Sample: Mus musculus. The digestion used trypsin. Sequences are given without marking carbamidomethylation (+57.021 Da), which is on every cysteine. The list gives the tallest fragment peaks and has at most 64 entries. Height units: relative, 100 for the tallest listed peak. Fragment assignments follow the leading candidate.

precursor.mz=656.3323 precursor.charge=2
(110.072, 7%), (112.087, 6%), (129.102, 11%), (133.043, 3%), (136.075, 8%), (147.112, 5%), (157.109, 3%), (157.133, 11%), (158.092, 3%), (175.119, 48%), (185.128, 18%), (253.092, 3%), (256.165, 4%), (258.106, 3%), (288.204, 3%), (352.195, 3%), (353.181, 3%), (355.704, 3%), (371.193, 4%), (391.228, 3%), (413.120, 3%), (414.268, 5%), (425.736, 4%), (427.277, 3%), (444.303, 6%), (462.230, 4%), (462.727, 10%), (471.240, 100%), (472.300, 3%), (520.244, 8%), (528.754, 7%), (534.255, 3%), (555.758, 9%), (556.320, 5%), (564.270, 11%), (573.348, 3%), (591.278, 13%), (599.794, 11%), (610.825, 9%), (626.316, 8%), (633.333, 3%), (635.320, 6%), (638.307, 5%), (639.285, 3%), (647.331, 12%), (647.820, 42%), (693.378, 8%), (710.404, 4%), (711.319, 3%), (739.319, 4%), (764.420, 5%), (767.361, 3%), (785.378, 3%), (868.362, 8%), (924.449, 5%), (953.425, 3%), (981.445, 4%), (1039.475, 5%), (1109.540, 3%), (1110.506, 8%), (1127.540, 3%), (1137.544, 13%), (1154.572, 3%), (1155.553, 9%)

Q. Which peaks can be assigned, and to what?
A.
imm H 110.072
imm R-NH3 112.087
imm C(cam) 133.043
y1-H2O+ 157.109
a2+ 157.133
y1-NH3+ 158.092
y1+ 175.119
b2+ 185.128
b3+ 256.165
int. AAD 258.106
b4-H2O+ 353.181
y5++ 355.704
b4+ 371.193
y6++ 391.228
y3-NH3+ 427.277
y3+ 444.303
y7-H2O++ 462.230
y7-NH3++ 462.727
y7++ 471.240
y8-NH3++ 520.244
y8++ 528.754
y9-NH3++ 555.758
y4-NH3+ 556.320
y9++ 564.270
y4+ 573.348
y10-NH3++ 591.278
y10++ 599.794
p-H2O++ 647.331
p-NH3++ 647.820
y5-NH3+ 693.378
y5+ 710.404
a7+ 711.319
b7+ 739.319
y6-NH3+ 764.420
b8+ 868.362
y7-NH3+ 924.449
b9+ 981.445
y8-NH3+ 1039.475
y9-NH3+ 1110.506
y9+ 1127.540
b10+ 1137.544

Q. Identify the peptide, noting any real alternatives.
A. LAADCAHELRR, probability 99%

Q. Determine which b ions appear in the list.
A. b2, b3, b4, b7, b8, b9 and b10.

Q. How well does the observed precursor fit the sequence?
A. Referenced to the computed m/z of 656.3330, the error is -1.0 ppm.